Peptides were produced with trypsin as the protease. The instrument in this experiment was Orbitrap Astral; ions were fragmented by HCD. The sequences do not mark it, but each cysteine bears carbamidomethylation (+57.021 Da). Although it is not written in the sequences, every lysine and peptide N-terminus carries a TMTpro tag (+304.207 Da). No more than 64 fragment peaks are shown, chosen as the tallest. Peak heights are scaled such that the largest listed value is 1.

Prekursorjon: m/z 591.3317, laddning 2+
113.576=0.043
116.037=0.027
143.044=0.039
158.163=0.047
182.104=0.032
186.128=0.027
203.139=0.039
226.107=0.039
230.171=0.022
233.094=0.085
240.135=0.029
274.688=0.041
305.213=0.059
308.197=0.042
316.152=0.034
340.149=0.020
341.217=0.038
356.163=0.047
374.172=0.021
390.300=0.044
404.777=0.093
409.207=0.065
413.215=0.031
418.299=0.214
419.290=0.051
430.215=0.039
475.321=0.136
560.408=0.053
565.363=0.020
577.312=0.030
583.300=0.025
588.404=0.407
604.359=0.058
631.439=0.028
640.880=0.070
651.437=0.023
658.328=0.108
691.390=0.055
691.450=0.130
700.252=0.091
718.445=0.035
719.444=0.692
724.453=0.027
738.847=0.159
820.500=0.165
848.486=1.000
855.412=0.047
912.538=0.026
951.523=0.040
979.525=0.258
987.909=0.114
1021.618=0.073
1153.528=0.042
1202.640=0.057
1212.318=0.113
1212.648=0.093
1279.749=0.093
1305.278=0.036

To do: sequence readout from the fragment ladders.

The precursor is at m/z 591.3317, its charge is 2+, and its neutral mass is 1180.649 Da.

Series: b; read from: N-terminus; start: a proton (1.007):
b1 418.299: +417.292 = L/I with the terminal +304.21
b2 475.321: +57.022 = G
b3 588.404: +113.083 = L/I
b4 719.444: +131.040 = M
b5 848.486: +129.042 = E
b6 979.525: +131.039 = M
Subtracting water and the last b ion from MH+: 184.12 = a gap that could be A + L/I

What the steps support is LGLMEM[184.12 Da]; they leave the rest open. Read L as L or I.

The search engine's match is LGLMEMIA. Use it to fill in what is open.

- IA: calculated 184.121, observed 184.12
Total: 1180.652 Da calculated, 1180.649 Da from the precursor.

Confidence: confident, 98%
What each peak is:
203.139 y(2)
305.213 cleaved tag
356.163 internal LME-18
374.172 internal LME
390.300 a(1)
418.299 b(1)
475.321 b(2)
560.408 a(3)
588.404 b(3)
691.450 a(4)
719.444 b(4)
848.486 b(5)
979.525 b(6)